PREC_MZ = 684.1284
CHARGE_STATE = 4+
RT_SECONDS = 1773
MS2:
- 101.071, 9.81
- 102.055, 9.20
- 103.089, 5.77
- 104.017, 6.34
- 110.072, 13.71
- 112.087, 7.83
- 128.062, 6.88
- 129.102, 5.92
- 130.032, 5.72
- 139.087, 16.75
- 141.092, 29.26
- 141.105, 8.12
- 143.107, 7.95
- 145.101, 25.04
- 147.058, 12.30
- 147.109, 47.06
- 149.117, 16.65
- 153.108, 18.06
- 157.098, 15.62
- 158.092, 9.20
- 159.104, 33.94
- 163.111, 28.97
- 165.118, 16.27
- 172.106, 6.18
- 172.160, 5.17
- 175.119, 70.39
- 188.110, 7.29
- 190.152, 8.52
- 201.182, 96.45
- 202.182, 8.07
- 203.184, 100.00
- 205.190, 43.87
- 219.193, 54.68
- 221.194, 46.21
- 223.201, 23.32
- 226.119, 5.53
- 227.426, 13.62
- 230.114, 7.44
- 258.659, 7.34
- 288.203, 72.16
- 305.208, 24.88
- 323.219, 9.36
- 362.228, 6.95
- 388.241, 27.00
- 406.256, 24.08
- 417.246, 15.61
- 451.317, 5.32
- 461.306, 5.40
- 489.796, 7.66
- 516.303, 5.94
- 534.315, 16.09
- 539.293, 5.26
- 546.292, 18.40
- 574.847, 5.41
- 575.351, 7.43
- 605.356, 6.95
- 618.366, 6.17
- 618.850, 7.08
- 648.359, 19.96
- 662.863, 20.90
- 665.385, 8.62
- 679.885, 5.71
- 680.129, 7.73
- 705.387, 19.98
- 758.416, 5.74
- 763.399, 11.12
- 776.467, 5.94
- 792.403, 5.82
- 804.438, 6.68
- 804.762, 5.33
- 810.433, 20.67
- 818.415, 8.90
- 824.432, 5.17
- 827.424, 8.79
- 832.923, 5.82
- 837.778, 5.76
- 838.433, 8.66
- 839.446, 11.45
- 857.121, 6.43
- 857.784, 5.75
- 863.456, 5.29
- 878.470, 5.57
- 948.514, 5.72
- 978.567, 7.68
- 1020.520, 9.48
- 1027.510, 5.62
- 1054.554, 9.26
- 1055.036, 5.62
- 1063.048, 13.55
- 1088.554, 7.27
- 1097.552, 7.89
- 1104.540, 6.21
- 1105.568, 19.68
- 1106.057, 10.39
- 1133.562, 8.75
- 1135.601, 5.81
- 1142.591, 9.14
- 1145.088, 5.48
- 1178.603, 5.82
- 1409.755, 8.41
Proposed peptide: (+304.21)-TQNK(+304.21)EDC(+71.04)SGLK(+304.21)EELR [0.90]
Modified residues: an iTRAQ 8-plex tag on the N-terminus, an iTRAQ 8-plex tag on K4, propionamide on C7 and an iTRAQ 8-plex tag on K11
Error: -1.8 ppm
Share of listed intensity explained: 26%
Organism: Capra hircus
Precursor neutral mass: 2732.484 Da
Interpreted peaks: 288.20 (y2), 175.12 (y1), 406.26 (b1), 662.86 (b6 2+), 705.39 (y9 2+), 648.36 (b3), 546.29 (y4), 534.32 (b2), 417.25 (y3), 101.07 (Imm-Q), 102.06 (Imm-E), 158.09 (y1-NH3), 818.42 (y11-H2O 2+), 827.42 (y11 2+), 1409.76 (y9), 112.09 (Imm-R-NH3), 680.13 (precursor-NH3 4+ 13C), 489.80 (y5 2+), 575.35 (y7 2+ 13C), 605.36 (b5 2+), 618.37 (y8 2+), 516.30 (b2-H2O), 679.89 (precursor-NH3 4+), 878.47 (b10 2+), 574.85 (y7 2+)

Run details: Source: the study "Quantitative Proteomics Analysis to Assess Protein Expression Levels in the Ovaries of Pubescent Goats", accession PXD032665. Sample source (organism): Capra hircus. Recorded for this sample: strain: Anhui white goat; material: ovary; itraq mix: prepubertal and pubertal ovaries. The proteins were cleaved with trypsin. The mass spectrometer was Q Exactive HF.